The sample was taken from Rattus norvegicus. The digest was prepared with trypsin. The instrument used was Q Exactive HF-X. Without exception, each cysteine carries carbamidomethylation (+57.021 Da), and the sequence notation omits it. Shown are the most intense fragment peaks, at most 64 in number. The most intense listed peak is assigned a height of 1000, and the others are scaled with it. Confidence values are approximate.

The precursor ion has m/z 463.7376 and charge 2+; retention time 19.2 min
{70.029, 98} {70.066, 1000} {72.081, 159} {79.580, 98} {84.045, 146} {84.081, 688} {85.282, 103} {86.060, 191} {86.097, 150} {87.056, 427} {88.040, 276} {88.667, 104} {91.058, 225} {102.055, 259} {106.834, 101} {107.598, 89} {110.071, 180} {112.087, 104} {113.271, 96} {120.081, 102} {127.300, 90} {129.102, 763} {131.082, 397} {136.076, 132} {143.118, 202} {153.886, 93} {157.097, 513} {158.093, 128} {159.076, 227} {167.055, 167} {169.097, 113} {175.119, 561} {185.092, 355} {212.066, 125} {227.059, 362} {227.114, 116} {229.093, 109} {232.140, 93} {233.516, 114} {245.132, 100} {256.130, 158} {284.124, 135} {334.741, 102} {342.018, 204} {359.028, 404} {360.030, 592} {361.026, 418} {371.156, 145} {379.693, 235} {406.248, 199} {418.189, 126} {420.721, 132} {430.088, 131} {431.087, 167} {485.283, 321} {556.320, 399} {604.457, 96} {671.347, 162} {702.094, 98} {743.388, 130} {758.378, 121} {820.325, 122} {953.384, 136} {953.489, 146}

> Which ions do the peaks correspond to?
70.07 Imm-P
72.08 Imm-V
88.04 Imm-D
112.09 Imm-R-NH3
157.10 a2
158.09 y1-NH3
175.12 y1
185.09 b2
232.14 y2
256.13 b3
284.12 int. PAD
371.16 b4
485.28 y5
556.32 y6
671.35 y7

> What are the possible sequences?
SPADAGPVGR
ID confidence: 99%